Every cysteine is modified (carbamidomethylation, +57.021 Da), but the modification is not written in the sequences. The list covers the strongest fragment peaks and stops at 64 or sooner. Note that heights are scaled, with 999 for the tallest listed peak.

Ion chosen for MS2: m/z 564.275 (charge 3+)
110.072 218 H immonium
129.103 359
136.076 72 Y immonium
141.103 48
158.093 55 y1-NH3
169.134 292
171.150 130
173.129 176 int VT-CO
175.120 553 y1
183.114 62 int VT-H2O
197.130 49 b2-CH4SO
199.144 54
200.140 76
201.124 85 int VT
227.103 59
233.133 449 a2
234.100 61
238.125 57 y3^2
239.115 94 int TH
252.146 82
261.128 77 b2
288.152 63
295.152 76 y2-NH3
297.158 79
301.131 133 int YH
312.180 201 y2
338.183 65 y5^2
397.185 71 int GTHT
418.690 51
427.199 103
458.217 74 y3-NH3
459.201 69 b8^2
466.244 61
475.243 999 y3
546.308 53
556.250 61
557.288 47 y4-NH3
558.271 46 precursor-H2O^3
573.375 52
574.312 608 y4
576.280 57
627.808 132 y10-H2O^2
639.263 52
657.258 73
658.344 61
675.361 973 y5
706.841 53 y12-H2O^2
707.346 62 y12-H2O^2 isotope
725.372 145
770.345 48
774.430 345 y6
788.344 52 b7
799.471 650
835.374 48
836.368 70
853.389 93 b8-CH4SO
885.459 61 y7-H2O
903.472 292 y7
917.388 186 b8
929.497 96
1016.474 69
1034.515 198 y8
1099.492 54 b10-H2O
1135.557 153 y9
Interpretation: M[Oxidation]LGTHTMEVTVYHR (99%)
Chemical formula: C72H115N21O22S2
Theoretical neutral mass: 1689.7967 Da
Precursor neutral mass: 1689.803 Da

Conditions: Taxonomy: Homo sapiens. These are HCD spectra.